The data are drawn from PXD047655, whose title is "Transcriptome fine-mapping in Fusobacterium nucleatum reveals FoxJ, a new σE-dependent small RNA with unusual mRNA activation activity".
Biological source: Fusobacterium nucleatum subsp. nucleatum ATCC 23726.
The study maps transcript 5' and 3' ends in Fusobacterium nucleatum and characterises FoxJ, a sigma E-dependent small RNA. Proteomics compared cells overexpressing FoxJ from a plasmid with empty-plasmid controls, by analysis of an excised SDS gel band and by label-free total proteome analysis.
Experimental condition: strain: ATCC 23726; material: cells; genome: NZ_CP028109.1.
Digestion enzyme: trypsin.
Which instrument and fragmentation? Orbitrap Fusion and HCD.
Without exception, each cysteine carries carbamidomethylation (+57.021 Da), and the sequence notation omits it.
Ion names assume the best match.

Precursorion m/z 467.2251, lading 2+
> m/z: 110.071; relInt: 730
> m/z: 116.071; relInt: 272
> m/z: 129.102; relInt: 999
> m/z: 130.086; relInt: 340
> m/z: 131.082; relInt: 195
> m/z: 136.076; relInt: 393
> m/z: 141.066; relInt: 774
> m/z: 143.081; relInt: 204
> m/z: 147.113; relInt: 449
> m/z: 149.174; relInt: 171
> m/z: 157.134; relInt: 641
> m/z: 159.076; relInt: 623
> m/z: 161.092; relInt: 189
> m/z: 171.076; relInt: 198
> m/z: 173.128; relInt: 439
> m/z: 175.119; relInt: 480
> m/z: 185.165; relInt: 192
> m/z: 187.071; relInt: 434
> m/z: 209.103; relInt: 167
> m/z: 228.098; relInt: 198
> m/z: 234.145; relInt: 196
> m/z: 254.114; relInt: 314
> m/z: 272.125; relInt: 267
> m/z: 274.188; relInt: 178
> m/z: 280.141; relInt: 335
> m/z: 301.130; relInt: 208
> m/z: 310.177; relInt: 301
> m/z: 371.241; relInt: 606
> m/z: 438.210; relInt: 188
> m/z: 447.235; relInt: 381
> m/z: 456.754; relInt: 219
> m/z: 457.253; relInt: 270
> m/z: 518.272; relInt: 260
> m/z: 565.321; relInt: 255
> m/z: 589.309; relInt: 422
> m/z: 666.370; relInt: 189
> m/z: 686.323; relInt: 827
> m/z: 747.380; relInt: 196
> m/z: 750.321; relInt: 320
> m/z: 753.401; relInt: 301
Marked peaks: imm H = 110.07, y1-H2O+ = 129.10, y1-NH3+ = 130.09, imm Y = 136.08, y1+ = 147.11, a2+ = 159.08, b2+ = 187.07, AAH internal = 280.14, y2+ = 310.18, y3+ = 447.24, y4+ = 518.27, y5+ = 589.31, y7+ = 747.38
ID: ADGTAAHYK
Est. probability: 0.99
PTMs: none
Mass error: +0.5 ppm
Explained intensity: 41%
Bond coverage: 6 of 8
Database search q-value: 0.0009
From protein: Thymidylate synthase (thyA, Q8RGP6)
Residues: 32-40
Taxon: Fusobacterium nucleatum
Peptide ends: one end was not made by the enzyme
Residues whose order the peaks leave open: A1-D2, G3-T4